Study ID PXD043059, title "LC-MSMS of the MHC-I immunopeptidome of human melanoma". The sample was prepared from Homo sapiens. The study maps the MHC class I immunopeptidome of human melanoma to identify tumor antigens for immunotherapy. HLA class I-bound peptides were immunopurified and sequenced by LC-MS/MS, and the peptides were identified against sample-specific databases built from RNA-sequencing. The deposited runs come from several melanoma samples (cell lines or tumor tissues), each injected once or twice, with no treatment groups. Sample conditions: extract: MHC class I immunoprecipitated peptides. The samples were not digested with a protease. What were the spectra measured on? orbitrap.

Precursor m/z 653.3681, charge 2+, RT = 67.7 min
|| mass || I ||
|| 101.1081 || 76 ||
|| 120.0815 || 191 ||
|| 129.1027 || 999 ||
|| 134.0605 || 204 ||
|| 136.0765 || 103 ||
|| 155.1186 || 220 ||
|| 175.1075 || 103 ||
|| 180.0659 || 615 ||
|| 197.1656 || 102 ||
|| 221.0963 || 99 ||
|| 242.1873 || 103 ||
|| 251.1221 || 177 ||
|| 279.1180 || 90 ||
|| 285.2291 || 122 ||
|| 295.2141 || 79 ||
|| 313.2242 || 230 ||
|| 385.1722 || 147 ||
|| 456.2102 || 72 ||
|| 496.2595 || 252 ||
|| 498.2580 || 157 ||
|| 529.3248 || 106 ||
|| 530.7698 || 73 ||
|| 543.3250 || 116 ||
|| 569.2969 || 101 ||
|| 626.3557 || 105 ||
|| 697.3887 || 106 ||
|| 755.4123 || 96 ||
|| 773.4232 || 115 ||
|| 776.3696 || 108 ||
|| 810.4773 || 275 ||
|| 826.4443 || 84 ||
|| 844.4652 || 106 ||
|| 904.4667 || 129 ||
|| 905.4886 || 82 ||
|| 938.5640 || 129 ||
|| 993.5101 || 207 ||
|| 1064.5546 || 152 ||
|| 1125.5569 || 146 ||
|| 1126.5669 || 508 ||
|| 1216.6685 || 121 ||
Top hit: KIAPESAIKFMA
ID confidence: 0.99
Mods: none | Elemental formula: C60H100N14O16S | Calculated mass: 1304.7162 Da | Intensity explained: 38% | Backbone bonds with an ion: 8 of 11 | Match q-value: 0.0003
Explained peaks:
  221.0963 y2
  496.2595 y4
  993.5101 y9
  1064.5546 y10
  242.1873 b2
  313.2242 b3
  626.3557 b6
  697.3887 b7
  810.4773 b8
  938.5640 b9
  543.3250 b10++
  1216.6685 b11
  295.2141 b3-H2O
  101.1081 a1
  285.2291 a3
  385.1722 int. APES
  498.2580 int. PESAI
  120.0815 F immonium